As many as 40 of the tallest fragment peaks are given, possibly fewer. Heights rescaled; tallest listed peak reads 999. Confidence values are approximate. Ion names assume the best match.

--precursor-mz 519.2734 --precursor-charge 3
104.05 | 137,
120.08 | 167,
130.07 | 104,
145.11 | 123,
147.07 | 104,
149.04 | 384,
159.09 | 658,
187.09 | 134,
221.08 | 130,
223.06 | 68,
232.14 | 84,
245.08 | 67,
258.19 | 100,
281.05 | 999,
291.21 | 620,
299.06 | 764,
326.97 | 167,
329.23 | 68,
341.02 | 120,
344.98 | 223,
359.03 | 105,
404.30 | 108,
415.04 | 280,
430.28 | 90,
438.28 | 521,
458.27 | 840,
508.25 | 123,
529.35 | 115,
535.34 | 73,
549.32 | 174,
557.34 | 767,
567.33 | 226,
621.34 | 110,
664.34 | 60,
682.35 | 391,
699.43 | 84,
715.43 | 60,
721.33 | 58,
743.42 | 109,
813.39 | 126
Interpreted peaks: y1 +K[+144.1021] (291.21); y2 +F (438.28); y3 +E (567.33); y4 +D (682.35); y5 +M (813.39); b1 +[+144.1021]-L (258.19); b2 +A (329.23); b3 +E (458.27); b4 +V (557.34); b5 +W (743.42); y3-H2O (549.32); y4-H2O (664.34); a3 (430.28); a4 (529.35); a5 (715.43); internal-DE (245.08); Imm-M (104.05); Imm-F (120.08); Imm-W (159.09); whole tag (145.11)
First choice: [+144.1021]-LAEVWMDEFK[+144.1021] (99%)
Formula: C67[13C]6H110N14[15N]2O19S
Calculated mass: 1554.7996 Da
Mass error: -0.8 ppm
Neutral mass: 1554.798 Da
Residues the ladder does not order: none

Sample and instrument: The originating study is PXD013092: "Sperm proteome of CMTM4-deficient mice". Organism(s): Mus musculus. Conditions of this sample: material: sperm; itraq mix: Cmtm4 knockout and wild type. Peptides were produced with trypsin as the protease. Tandem mass spectra were obtained on Q Exactive.